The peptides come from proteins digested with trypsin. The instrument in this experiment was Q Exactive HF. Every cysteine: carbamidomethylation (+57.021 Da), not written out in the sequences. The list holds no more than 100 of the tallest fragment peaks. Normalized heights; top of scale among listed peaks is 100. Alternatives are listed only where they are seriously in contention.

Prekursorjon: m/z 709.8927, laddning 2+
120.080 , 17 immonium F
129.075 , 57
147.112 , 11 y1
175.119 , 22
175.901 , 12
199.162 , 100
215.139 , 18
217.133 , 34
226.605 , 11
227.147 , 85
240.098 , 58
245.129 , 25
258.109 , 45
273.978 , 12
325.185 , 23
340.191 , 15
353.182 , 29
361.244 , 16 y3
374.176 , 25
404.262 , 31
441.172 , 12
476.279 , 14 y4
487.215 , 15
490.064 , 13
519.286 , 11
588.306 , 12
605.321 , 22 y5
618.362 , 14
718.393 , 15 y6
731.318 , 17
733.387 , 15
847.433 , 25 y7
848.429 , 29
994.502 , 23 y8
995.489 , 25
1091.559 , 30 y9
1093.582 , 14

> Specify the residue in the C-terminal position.
It is lysine (K).

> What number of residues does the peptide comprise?
Its length is 12 residues.

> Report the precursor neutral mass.
Neutral mass = 2 × (m/z − 1.00728) = 1417.771 Da.

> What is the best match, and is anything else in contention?
LLTPFEIEDLTK
Confidence: very strong

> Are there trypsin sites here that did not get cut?
None present.

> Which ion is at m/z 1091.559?
Peak m/z 1091.559 -> y9: the last 9 residues (PFEIEDLTK), charge 1+.

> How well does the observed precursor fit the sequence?
Using the theoretical m/z of 709.8925, one obtains an error of +0.3 ppm.

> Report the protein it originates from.
DnaB/C C-terminal domain-containing protein (SPD_1405, A0A0H2ZNT4, Streptococcus pneumoniae), residues 136 to 147.